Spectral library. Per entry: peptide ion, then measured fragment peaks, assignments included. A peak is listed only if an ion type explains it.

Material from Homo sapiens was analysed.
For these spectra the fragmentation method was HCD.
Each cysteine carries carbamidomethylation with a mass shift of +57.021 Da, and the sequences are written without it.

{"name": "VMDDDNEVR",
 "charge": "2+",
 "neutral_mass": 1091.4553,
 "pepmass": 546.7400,
 "ms2": [[175.12, 6, "y1"], [203.12, 45, "a2"], [231.12, 7, "b2"], [274.19, 5, "y2"], [517.27, 12, "y4"], [632.31, 17, "y5"], [747.33, 18, "y6"], [862.36, 100, "y7"], [993.40, 24, "y8"]]}
Match probability: 0.99

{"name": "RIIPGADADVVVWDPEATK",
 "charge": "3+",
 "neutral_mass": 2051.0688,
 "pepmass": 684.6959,
 "ms2": [[147.11, 5, "y1"], [159.09, 8, "imm. W"], [298.14, 8, "int PEA"], [301.19, 12, "y3-H2O"], [383.27, 19, "b3"], [527.20, 32, "int PGADAD"], [545.29, 75, "y5"], [660.32, 19, "y6"], [723.41, 17, "b7"], [846.40, 47, "y7"], [909.48, 100, "b9"], [945.45, 33, "y8"], [1008.54, 35, "b10"], [1107.61, 19, "b11"]]}
Match probability: 0.99

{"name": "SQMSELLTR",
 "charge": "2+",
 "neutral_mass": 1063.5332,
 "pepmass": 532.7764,
 "ms2": [[175.12, 4, "y1"], [188.10, 3, "a2"], [198.09, 3, "b2-H2O"], [199.07, 9, "b2-NH3"], [216.10, 79, "b2"], [219.08, 1, "int MS"], [276.17, 7, "y2"], [330.11, 3, "b3-NH3"], [347.14, 8, "b3"], [389.25, 8, "y3"], [417.15, 1, "b4-NH3"], [425.23, 2, "y7(2+)"], [434.17, 2, "b4"], [480.25, 4, "y8-H2O(2+)"], [489.26, 1, "y8(2+)"], [502.34, 11, "y4"], [523.77, 2, "prec-H2O(2+)"], [524.26, 10, "prec-NH3(2+)"], [545.21, 2, "b5-H2O"], [563.22, 1, "b5"], [631.38, 12, "y5"], [676.30, 1, "b6"], [700.40, 1, "y6-H2O"], [718.41, 53, "y6"], [831.44, 3, "y7-H2O"], [849.45, 100, "y7"], [960.49, 5, "y8-NH3"]]}
Match probability: 0.99

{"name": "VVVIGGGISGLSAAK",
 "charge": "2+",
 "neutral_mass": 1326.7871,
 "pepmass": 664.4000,
 "ms2": [[129.10, 39, "y1-H2O"], [130.09, 15, "y1-NH3"], [143.12, 7, "int IG-CO"], [147.11, 28, "y1"], [171.11, 6, "int IG"], [171.15, 48, "a2"], [185.17, 29, "int VI-CO"], [199.14, 98, "b2"], [201.12, 6, "y2-NH3"], [213.16, 10, "int VI"], [298.21, 50, "b3"], [376.22, 8, "y4"], [546.33, 8, "y6"], [633.36, 16, "y7"], [803.46, 8, "y9"], [860.48, 22, "y10"], [917.51, 100, "y11"], [1030.59, 47, "y12"], [1129.66, 19, "y13"]]}
Match probability: 0.99